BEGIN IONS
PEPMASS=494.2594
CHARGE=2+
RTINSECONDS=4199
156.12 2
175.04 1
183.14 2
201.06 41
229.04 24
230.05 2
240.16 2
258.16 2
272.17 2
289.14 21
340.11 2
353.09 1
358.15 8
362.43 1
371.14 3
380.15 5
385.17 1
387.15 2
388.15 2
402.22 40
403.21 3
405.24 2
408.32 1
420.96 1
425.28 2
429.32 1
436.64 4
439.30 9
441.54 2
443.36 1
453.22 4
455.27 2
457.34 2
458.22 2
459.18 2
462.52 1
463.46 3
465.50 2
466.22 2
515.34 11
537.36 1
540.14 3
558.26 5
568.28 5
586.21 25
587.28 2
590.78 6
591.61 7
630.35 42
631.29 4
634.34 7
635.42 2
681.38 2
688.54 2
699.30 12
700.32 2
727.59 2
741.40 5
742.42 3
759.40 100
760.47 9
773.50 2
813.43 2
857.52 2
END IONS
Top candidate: DIEDLINR, probability 0.99
Mods: none | Chemical formula: C41H70N12O16 | Calculated monoisotopic mass: 986.5033 Da | Precursor error: +1.0 ppm | Explained intensity: 78% | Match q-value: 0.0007 | Source protein: DUF31 domain-containing protein (mhp367, Q600T7) | Precursor neutral mass: 986.504 Da | Order not shown by the fragments: D1-I2
What each peak is: 289.14 y2, 402.22 y3, 515.34 y4, 630.35 y5, 759.40 y6, 380.15 y6^2, 229.04 b2, 358.15 b3, 586.21 b5, 699.30 b6, 813.43 b7, 272.17 y2-NH3, 741.40 y6-H2O, 340.11 b3-H2O, 568.28 b5-H2O, 681.38 b6-H2O, 201.06 a2, 558.26 a5, 403.21 y3 iso1, 587.28 b5 iso1, 631.29 y5 iso1, 700.32 b6 iso1, 760.47 y6 iso1

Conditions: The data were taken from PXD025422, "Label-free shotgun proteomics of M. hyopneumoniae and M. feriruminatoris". Species in the dataset: Mesomycoplasma hyopneumoniae 232 and Mycoplasma feriruminatoris. Recorded for this sample: strain: 232; material: cells; medium: Hayflick medium without glucose with 0.5% sodium pyruvate; time: 48 h growth. Cleavage enzyme: trypsin. MS2 spectra: CID, acquired on LTQ Orbitrap Velos. Fragments were measured at unit resolution, so match them within 0.5 m/z.